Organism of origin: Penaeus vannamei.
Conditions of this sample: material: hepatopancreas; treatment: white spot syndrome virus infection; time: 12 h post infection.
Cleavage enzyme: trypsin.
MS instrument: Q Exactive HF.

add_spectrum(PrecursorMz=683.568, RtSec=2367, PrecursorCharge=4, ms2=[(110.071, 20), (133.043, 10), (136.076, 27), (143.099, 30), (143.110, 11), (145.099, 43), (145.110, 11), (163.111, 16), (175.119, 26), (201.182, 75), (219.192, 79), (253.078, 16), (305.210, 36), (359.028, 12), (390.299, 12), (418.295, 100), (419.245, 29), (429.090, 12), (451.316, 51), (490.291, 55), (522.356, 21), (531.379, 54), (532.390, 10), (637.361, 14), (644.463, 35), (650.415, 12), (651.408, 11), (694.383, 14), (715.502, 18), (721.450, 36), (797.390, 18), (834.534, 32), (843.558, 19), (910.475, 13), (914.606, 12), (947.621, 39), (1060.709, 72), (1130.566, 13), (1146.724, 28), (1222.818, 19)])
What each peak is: 110.071 imm H, 133.043 imm C(cam), 136.076 imm Y, 175.119 y1, 305.210 tag ion, 490.291 b2, 637.361 b3, 694.383 b4, 797.390 y6, 910.475 y7, 1130.566 y9
Proposed sequence: [iTRAQ8plex]-NAFGC[Carbamidomethyl]FDENNQGYINEEHLR
Conf.: highly likely
PTMs: an iTRAQ 8-plex tag on the N-terminus and carbamidomethylation on C5; Calculated mass: 2730.2399 Da; Share of listed intensity explained: 21%; Bond coverage: 7 of 19; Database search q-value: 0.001; Taxon: Penaeus vannamei